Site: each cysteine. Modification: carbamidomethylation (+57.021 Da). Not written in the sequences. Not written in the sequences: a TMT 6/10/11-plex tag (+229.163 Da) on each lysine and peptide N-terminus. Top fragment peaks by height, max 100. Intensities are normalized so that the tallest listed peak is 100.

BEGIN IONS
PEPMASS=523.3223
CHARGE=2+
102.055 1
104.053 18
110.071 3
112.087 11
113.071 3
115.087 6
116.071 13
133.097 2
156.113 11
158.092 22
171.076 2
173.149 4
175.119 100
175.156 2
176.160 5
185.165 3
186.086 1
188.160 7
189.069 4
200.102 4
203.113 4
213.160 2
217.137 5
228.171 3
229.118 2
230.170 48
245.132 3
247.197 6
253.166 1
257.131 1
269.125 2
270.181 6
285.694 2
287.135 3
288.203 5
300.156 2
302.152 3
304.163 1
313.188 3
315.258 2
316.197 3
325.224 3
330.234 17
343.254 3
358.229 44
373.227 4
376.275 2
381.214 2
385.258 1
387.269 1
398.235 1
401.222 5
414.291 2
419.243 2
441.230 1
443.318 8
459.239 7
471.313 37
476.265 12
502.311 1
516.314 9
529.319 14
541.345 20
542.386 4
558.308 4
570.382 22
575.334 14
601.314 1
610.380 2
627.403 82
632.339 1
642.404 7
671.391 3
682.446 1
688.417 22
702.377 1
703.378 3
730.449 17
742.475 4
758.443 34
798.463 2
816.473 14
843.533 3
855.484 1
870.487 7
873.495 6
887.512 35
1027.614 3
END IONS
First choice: QLVGMLR (confidence 0.99)
Molecular formula: C43[13C]4H85N12[15N]O11S; Calculated mass: 1044.6317 Da; Mass error: -1.6 ppm; Share of listed intensity explained: 69%; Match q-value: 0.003; Order taken from the database: none
Annotation: y1 +R = 175.119, y2 +L = 288.203, y3 +M = 419.243, y4 +G = 476.265, y5 +V = 575.334, y6 +L = 688.417, b1 +Q = 358.229, b2 +L = 471.313, b3 +V = 570.382, b4 +G = 627.403, b5 +M = 758.443, y1-NH3 = 158.092, y4-NH3 = 459.239, y5-NH3 = 558.308, y6-NH3 = 671.391, b4-NH3 = 610.380, a1 = 330.234, a2 = 443.318, a3 = 542.386, a5 = 730.449, int. LV-CO = 185.165, int. GM = 189.069, int. LV = 213.160, int. ML-CO = 217.137, int. ML = 245.132, int. LVG = 270.181, int. GML = 302.152, int. LVGM = 401.222, Imm-M = 104.053, Imm-R-NH3 = 112.087, whole tag = 230.170

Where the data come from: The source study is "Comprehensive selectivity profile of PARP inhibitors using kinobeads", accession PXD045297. Source organism: Homo sapiens. Lysate mix (HEK293, K-562, placenta, HepG2) incubated with kinobeads and inhibitor dose series (30 uM start, 5-fold dilution); TMT labelled, no offline fractionation, Orbitrap LC-MS/MS. The sample: material: lysate mix of HEK293, K-562, HepG2 cells and placenta; method: kinobeads pull-down, TMT labelled. Digestion of the proteins employed trypsin.